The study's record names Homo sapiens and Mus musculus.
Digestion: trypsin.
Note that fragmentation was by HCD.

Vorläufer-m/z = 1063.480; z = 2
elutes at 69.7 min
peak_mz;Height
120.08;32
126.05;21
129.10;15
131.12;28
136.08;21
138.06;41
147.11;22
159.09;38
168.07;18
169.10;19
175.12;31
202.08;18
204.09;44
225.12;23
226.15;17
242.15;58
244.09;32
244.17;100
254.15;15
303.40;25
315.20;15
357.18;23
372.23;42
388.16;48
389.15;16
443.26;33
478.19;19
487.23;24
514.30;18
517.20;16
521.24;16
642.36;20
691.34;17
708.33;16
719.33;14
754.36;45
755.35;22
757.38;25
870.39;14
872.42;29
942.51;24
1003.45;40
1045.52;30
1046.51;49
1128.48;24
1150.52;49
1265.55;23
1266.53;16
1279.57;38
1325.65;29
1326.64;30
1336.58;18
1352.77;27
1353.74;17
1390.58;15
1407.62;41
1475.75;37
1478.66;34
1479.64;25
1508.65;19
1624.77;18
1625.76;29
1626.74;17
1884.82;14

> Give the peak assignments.
136.08 = immonium Y, 159.09 = immonium W, 175.12 = y1, 202.08 = b2, 388.16 = b3, 487.23 = b4, 754.36 = y6, 1128.48 = y9, 1265.55 = y10, 1336.58 = y11, 1390.58 = y12-NH3, 1407.62 = y12, 1508.65 = y13

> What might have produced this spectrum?
SNWVMTAAHC[Carbamidomethyl]VDSPMTYR
Confidence: 90%

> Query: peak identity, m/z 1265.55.
The ion y10 gives the peak at m/z 1265.55; it corresponds to the last 10 residues (HCVDSPMTYR), charge 1+.

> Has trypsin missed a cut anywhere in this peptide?
Missed cleavages: none.

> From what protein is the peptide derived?
Chymotrypsin-like elastase family member 1 (Cela1, Q91X79, Mus musculus), residues 63 to 80.

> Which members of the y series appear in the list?
y1, y6, y9, y10, y11, y12 and y13.